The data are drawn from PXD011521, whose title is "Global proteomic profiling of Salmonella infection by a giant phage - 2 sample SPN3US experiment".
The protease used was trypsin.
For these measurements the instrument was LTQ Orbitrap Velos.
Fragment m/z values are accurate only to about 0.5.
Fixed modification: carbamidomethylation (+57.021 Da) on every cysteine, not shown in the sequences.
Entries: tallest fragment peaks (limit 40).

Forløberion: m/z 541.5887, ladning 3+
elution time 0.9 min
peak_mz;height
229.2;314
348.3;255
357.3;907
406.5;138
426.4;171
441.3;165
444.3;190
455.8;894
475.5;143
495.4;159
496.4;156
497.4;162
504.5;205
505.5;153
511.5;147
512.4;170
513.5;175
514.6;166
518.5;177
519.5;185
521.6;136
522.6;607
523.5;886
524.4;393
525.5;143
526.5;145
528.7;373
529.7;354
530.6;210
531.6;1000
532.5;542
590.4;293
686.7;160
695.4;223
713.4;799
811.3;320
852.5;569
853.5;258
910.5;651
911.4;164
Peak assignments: y(4) (444.3), y(7) +PAT (713.4), y(7) 2+ (357.3), y(10) 2+ +SYV (531.6), b(6) (811.3), b(7) +V (910.5), b(7) 2+ (455.8), b(8) 2+ +P (504.5), b(10) 2+ +AT (590.4), y(7)-H2O 2+ (348.3), b(8)-H2O 2+ (495.4), b(6) 2+ or y(8) 2+ (406.5), b(7) isotope (911.4)
Plausible peptides:
1) HFFESYVPATGPDR (confidence 90%)
PTMs: none; Molecular formula: C75H103N19O22; Calculated mass: 1621.7525 Da; Mass error: -5.1 ppm; Cleavages seen: 5 of 13